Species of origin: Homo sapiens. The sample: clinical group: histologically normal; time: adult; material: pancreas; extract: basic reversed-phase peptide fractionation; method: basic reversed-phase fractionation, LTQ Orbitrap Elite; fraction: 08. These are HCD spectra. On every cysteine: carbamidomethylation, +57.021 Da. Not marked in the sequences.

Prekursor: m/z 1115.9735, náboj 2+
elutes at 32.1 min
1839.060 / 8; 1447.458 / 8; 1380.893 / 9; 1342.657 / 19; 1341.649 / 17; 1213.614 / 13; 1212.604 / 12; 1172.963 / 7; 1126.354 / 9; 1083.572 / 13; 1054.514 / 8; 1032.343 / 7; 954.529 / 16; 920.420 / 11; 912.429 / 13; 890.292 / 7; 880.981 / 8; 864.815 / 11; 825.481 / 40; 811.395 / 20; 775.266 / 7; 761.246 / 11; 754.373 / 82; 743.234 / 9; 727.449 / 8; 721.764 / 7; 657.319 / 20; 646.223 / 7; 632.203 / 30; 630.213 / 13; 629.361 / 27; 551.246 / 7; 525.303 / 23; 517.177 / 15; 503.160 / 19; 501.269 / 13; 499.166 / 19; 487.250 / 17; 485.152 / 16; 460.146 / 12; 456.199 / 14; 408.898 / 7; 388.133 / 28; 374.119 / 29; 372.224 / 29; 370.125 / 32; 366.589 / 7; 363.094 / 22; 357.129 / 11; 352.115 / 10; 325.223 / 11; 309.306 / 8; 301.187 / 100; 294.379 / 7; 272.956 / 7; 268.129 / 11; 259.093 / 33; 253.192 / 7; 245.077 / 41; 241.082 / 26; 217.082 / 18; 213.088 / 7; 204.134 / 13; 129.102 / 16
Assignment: DEEEEEEEEEEPVKEAPGK, near certain
Mods: none
Calculated monoisotopic mass: 2229.9285 Da
Precursor mass error: +1.8 ppm
Bonds covered: 15 of 18
Source protein: Nucleolin (NCL, P19338)
Observed mass: 2229.932 Da
Peak identities:
m/z 204.134: y2
m/z 301.187: y3
m/z 372.224: y4
m/z 501.269: y5
m/z 629.361: y6
m/z 825.481: y8
m/z 954.529: y9
m/z 1083.572: y10
m/z 1212.604: y11
m/z 1341.649: y12
m/z 245.077: b2
m/z 374.119: b3
m/z 503.160: b4
m/z 632.203: b5
m/z 761.246: b6
m/z 890.292: b7
m/z 129.102: y1-H2O
m/z 920.420: y16-H2O 2+
m/z 485.152: b4-H2O
m/z 743.234: b6-H2O
m/z 217.082: a2
m/z 241.082: internal EE-H2O
m/z 259.093: internal EE
m/z 325.223: internal PVK
m/z 370.125: internal EEE-H2O
m/z 388.133: internal EEE
m/z 517.177: internal EEEE
m/z 525.303: internal PVKEA
m/z 1213.614: y11 iso1
m/z 1342.657: y12 iso1